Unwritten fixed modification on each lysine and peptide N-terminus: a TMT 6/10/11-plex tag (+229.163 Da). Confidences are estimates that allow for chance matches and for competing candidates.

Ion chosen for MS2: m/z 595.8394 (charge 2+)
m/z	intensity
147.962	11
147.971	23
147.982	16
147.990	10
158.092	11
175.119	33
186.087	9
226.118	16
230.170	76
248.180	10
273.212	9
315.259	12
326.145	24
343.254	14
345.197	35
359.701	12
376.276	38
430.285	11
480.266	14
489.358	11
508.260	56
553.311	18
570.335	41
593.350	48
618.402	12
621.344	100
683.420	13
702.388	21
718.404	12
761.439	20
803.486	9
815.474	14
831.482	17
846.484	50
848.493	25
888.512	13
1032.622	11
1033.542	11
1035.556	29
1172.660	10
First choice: DYLPIGQR
Posterior probability: 0.99
Calculated mass: 1189.6658 Da
Organism: Canis lupus
Stretches of unproven order: G6-Q7
Fragment ions:
158.092	y1-17
175.119	y1
186.087	GQ internal
230.170	cleaved tag
345.197	b1
480.266	a2
508.260	b2
553.311	y5-17
570.335	y5
593.350	a3
621.344	b3
683.420	y6
718.404	b4
803.486	a5
831.482	b5
846.484	y7

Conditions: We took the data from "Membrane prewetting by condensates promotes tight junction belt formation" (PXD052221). The material is from Canis lupus familiaris. Recorded for this sample: strain: MDCK-II. Digested with trypsin. Spectrometer: Orbitrap Fusion Lumos.